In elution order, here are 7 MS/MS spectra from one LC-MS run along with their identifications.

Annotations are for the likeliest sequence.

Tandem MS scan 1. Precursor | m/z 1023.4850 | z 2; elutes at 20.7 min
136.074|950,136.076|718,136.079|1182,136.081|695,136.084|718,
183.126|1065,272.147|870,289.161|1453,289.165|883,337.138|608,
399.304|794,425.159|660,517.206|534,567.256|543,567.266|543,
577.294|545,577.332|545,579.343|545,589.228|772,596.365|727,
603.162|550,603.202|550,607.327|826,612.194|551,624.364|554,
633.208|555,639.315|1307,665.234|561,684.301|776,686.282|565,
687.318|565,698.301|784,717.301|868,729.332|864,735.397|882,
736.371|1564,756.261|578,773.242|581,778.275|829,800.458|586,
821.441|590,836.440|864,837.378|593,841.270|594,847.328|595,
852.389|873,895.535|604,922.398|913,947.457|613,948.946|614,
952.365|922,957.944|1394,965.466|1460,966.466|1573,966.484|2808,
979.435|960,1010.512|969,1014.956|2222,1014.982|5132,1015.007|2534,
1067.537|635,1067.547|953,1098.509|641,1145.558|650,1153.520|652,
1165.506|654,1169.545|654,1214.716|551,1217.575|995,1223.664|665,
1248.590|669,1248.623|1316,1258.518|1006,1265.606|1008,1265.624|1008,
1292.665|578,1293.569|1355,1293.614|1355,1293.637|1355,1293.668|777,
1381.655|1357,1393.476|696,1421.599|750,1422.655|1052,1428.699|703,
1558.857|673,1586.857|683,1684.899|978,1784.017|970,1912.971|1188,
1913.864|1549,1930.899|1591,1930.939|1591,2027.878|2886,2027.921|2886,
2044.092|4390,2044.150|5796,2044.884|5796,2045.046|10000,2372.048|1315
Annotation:
- y2, 289.161
- y7, 979.435
- y9, 1165.506
- y10, 1293.569
- y11, 1422.655
- b5, 624.364
- b8, 1010.512
- b9, 1067.537
- b11, 1293.614
- b15, 1913.864
- y2-NH3, 272.147
- y13-H2O²⁺, 852.389
- b5-NH3, 607.327
- b6-H2O, 735.397
- b6-NH3, 736.371
- b15-NH3²⁺, 948.946
- a5, 596.365
- a11, 1265.624
- prec-NH3²⁺, 1014.956
- immonium Y, 136.076
Proposed sequence: RAPWIEQEGPEYWDRN
ID confidence: 0.90

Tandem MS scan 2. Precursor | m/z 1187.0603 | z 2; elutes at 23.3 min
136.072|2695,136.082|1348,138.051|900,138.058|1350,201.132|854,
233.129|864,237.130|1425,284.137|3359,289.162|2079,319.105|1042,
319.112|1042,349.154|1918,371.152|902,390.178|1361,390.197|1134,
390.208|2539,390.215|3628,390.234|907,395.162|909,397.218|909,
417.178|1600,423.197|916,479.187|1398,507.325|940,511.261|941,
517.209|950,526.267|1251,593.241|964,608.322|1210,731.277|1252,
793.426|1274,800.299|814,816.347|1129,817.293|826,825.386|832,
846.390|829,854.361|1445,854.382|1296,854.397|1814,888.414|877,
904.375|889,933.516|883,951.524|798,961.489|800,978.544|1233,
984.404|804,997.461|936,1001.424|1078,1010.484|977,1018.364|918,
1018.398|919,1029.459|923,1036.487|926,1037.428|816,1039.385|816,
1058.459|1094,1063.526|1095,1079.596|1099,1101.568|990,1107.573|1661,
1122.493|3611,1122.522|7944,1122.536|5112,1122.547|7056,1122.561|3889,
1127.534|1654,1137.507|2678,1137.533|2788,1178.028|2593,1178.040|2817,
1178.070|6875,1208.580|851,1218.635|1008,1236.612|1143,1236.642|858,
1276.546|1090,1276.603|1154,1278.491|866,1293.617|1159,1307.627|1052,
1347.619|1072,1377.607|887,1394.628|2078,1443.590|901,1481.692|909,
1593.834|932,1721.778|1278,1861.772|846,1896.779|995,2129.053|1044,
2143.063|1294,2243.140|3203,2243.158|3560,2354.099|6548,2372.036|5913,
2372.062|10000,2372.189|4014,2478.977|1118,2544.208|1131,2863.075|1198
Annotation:
- y3, 390.208
- y6, 854.382
- y9, 1137.507
- y11, 1394.628
- y18²⁺, 1122.522
- b9, 1107.573
- b10, 1236.612
- b11, 1293.617
- b18²⁺, 1127.534
- y11-NH3, 1377.607
- y17-H2O, 2129.053
- b8-H2O, 961.489
- b10-H2O, 1218.635
- b11-NH3, 1276.603
- prec-H2O²⁺, 1178.040
Proposed sequence: EPRAPWIEQEGPEYWDRNT
ID confidence: 0.90

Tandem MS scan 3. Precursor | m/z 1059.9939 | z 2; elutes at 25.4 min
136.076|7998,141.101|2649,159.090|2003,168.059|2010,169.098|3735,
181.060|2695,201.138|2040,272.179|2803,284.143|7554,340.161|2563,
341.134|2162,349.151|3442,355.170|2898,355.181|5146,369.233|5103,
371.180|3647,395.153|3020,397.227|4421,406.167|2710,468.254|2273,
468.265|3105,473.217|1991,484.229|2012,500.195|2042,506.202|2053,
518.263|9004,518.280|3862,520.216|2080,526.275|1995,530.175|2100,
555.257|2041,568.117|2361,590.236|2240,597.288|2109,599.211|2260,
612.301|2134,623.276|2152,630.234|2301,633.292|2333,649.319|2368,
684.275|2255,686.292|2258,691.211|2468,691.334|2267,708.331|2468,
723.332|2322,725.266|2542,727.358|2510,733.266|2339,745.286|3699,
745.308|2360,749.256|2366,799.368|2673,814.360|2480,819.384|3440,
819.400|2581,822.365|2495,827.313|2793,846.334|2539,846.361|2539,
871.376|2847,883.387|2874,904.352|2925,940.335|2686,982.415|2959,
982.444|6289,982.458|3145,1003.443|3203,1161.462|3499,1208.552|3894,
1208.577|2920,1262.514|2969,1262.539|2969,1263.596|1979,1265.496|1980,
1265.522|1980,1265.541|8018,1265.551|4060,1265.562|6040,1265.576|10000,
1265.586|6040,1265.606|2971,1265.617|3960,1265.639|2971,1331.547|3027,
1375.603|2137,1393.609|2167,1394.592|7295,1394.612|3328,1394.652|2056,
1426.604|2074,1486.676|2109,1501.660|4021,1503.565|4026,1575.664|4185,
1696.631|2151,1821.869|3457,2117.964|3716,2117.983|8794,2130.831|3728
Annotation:
- y4, 518.263
- y5, 633.292
- y6, 819.384
- y7, 982.444
- y9, 1208.552
- y10, 1265.551
- y11, 1394.592
- b2, 169.098
- b3, 355.181
- b4, 468.265
- b5, 597.288
- b12, 1486.676
- b6-NH3, 708.331
- a2, 141.101
- int. PWI, 397.227
- int. PWIE, 526.275
- immonium Y, 136.076
- immonium W, 159.090
Proposed sequence: APWIEQEGPEYWDRNTQ
ID confidence: 0.99

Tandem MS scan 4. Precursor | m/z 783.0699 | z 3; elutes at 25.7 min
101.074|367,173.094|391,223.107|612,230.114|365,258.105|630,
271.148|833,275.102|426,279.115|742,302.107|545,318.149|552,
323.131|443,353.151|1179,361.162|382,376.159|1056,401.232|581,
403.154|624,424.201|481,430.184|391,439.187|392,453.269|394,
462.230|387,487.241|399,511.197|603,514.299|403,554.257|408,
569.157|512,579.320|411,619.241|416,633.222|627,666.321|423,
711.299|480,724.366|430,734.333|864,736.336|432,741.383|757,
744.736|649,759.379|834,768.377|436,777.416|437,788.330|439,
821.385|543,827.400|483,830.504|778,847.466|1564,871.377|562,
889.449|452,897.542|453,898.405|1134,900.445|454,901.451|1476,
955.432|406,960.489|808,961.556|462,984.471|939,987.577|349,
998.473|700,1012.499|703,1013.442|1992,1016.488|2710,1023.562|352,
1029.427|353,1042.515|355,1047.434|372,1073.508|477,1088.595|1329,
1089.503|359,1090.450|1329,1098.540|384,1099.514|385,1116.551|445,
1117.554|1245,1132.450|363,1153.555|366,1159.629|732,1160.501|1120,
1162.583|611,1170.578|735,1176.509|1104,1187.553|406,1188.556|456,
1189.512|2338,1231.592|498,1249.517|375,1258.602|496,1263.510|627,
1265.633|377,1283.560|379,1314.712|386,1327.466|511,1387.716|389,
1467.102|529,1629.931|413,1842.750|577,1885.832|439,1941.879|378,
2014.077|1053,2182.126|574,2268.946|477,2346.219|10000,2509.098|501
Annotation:
- y3, 462.230
- y6, 847.466
- y7, 960.489
- y8, 1088.595
- y9, 1159.629
- y19²⁺, 1116.551
- b6, 759.379
- b8, 901.451
- b9, 1016.488
- b10, 1117.554
- b11, 1188.556
- b18, 2014.077
- y3-NH3²⁺, 223.107
- y11-NH3, 1314.712
- b6-H2O, 741.383
- b9-H2O, 998.473
- b10-H2O, 1099.514
- b11-H2O, 1170.578
- b19-H2O, 2182.126
- prec-NH3³⁺, 777.416
- int. AAD, 258.105
- immonium Q, 101.074
Proposed sequence: DLRSWTAADTAAQITQRKWE
ID confidence: 0.99

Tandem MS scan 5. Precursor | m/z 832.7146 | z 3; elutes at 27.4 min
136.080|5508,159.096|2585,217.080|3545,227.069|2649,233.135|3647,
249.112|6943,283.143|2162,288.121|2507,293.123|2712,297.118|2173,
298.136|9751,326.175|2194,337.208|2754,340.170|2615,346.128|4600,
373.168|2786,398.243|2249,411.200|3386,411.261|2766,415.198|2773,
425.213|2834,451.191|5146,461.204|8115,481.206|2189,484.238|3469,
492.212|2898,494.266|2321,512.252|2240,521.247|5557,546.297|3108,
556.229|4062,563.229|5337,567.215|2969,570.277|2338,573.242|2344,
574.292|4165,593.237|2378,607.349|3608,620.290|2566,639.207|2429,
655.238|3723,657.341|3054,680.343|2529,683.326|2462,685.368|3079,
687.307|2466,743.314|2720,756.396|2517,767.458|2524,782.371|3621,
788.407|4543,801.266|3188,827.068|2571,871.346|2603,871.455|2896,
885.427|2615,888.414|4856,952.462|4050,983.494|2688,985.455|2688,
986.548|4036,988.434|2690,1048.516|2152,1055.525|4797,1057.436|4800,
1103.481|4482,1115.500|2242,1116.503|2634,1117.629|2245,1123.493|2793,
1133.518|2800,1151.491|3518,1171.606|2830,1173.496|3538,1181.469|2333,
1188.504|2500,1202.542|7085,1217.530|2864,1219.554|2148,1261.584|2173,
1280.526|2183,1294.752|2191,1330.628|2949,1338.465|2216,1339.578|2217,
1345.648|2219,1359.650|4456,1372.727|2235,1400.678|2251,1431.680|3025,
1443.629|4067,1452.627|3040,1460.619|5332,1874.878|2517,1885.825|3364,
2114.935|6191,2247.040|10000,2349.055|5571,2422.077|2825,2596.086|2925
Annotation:
- y2, 249.112
- y4, 492.212
- y5, 593.237
- b4, 461.204
- b5, 574.292
- b7, 788.407
- b11²⁺, 680.343
- b15²⁺, 888.414
- b16²⁺, 952.462
- b20, 2349.055
- y3-H2O, 346.128
- b6-H2O, 657.341
- b8-H2O, 871.455
- b16-H2O, 1885.825
- b18-H2O, 2114.935
- b19-H2O²⁺, 1115.500
- a1, 136.080
- a2, 233.135
- a5, 546.297
- int. PAE, 298.136
Proposed sequence: YPAEITLTWQRDGEDQTQDTE
ID confidence: 0.90

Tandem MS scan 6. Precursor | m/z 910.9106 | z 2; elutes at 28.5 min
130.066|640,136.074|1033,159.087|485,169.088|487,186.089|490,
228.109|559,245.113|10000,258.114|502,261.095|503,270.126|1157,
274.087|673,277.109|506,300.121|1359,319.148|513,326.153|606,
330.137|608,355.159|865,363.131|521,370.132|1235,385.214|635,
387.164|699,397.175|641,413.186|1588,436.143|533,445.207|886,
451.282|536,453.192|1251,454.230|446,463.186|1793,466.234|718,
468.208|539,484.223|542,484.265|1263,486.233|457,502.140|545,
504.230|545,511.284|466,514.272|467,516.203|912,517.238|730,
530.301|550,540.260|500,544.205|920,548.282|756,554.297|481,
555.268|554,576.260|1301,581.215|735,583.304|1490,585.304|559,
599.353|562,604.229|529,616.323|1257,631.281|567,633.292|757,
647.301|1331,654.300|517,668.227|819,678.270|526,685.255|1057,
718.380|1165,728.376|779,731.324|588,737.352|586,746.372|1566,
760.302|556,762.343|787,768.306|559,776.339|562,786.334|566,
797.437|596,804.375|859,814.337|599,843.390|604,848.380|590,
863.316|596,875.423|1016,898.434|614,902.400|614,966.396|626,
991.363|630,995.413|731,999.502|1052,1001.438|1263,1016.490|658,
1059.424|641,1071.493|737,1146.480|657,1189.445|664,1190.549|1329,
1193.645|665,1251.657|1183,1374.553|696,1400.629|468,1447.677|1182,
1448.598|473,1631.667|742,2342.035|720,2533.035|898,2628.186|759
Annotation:
- y2, 245.113
- y6, 631.281
- y7, 760.302
- b4, 463.186
- b5, 576.260
- b6, 647.301
- b7, 746.372
- b8, 875.423
- b10, 1190.549
- b13, 1448.598
- y3-H2O, 355.159
- b3-H2O, 330.137
- b7-H2O, 728.376
- b12-NH3, 1374.553
- a7, 718.380
- prec-NH3²⁺, 902.400
- int. PSD, 300.121
- int. SNGQ, 387.164
- int. AVEW, 486.233
- int. PSDIAV, 583.304
- immonium Y, 136.074
Proposed sequence: YPSDIAVEWESNGQPE
ID confidence: 0.99

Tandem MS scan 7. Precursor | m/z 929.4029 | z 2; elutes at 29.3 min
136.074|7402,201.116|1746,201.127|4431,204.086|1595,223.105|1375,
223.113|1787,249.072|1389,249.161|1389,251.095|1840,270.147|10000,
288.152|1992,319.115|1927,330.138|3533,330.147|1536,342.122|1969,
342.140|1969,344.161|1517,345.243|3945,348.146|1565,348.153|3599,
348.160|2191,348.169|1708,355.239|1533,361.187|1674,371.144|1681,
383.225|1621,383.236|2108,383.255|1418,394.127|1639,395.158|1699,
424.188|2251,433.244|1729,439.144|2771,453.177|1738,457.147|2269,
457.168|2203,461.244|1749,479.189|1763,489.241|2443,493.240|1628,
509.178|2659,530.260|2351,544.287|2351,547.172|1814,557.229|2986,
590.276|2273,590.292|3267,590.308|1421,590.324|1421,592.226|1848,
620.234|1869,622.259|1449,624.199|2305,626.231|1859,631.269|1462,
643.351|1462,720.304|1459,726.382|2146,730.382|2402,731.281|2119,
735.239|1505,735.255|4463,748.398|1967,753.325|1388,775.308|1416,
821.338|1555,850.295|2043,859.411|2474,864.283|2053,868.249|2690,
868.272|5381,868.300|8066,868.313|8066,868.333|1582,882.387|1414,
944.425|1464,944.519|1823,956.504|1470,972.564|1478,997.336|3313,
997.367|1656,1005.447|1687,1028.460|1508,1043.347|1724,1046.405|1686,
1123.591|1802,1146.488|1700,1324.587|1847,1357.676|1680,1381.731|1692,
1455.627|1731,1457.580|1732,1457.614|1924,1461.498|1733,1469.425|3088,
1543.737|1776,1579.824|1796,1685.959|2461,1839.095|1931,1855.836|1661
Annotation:
- y2, 249.072
- y7, 868.272
- y8, 997.336
- y12, 1457.580
- b2, 201.127
- b3, 288.152
- b7, 748.398
- y3-H2O, 394.127
- y5-H2O, 624.199
- y7-H2O, 850.295
- b3-H2O, 270.147
- b4-H2O, 383.225
- b7-H2O, 730.382
- int. PSY-H2O, 330.147
- int. PSY, 348.160
- int. PEDD, 457.168
- int. IPSY, 461.244
- int. SYIE, 493.240
- int. PSYIE, 590.292
- int. PEDDY, 620.234
- int. PEDDYD, 735.255
- immonium Y, 136.074
Proposed sequence: TVSIPSYIEPEDDYDD
ID confidence: 0.90

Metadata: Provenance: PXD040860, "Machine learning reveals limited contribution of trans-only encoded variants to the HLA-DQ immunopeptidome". Source species: Homo sapiens. The sample: run type: fraction series; strain: IHW09023; material: HLA-homozygous B lymphoblastoid cells; medium: RPMI with 15% fetal bovine serum and sodium pyruvate; extract: HLA-DQ-bound peptides (SPVL3 antibody affinity eluate); fraction: RP-HPLC fraction 22. Digestion protocol: none (no protease). The spectra were recorded on TripleTOF 5600.